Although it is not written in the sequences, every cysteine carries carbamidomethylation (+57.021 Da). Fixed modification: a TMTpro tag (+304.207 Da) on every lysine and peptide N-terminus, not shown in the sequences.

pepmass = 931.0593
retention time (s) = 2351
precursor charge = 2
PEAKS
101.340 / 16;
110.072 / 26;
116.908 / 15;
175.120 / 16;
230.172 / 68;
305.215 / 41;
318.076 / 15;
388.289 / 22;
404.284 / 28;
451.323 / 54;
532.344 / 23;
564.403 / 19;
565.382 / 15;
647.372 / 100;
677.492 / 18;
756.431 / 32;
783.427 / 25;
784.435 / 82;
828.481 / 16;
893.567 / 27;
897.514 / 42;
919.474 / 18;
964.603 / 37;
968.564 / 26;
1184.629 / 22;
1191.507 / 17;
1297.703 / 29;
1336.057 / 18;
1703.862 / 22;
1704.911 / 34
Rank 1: VQDHIASELLK, 0.99
Formula: C71[13C]14H143N17[15N]4O24
Calculated monoisotopic mass: 1860.0966 Da
Precursor error: +4.0 ppm
Intensity explained: 66%
Bonds covered: 9 of 10
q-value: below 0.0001
Protein match: Microtubule-associated protein 6 (Map6, Q7TSJ2)
Location: 663-673
Residues the ladder does not order: S7-E8
Peak annotations: 451.323 is y1 | 564.403 is y2 | 677.492 is y3 | 893.567 is y5 | 964.603 is y6 | 404.284 is b1 | 532.344 is b2 | 647.372 is b3 | 784.435 is b4 | 897.514 is b5 | 968.564 is b6 | 1184.629 is b8 | 1297.703 is b9 | 756.431 is a4 | 110.072 is H immonium | 305.215 is intact tag

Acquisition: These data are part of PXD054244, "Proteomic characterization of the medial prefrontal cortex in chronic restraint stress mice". The sample comes from Mus musculus. Protein digestion was performed with trypsin. Which instrument? Orbitrap Fusion Lumos.